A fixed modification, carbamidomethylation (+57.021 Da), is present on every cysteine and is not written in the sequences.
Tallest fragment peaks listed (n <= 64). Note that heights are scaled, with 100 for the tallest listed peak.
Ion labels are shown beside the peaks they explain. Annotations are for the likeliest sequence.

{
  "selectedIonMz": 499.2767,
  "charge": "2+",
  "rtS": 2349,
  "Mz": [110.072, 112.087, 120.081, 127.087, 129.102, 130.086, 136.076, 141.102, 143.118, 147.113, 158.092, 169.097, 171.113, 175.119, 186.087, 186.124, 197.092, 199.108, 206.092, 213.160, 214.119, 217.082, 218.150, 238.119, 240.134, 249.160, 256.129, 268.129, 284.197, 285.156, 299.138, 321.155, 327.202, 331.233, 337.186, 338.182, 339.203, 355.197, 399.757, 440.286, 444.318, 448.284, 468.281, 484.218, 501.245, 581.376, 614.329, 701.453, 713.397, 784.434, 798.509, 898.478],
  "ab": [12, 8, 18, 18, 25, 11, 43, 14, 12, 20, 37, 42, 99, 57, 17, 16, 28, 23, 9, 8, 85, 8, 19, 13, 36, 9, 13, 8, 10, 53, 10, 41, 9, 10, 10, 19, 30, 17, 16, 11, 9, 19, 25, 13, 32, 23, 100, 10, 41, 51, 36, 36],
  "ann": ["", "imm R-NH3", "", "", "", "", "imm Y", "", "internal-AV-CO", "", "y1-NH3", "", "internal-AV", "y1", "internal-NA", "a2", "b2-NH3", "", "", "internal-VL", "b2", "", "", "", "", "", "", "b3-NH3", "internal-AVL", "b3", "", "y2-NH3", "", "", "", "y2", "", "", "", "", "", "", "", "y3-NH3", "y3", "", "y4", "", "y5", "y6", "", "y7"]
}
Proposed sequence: VNAVLYYR, confident, 99%
Modified residues: none
Mass error: -0.4 ppm
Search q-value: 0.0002
Observed mass: 996.539 Da

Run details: Organism(s): Synechococcus elongatus PCC 7942 = FACHB-805. Conditions of this sample: strain: PCC 7942; material: isolated thylakoid membranes; genotype: wild type; medium: BG11; treatment: growth light (40 µmol photons m-2 s-1); time: 14 days. Proteins were proteolysed with trypsin. The mass spectrometer used for acquisition was Q Exactive.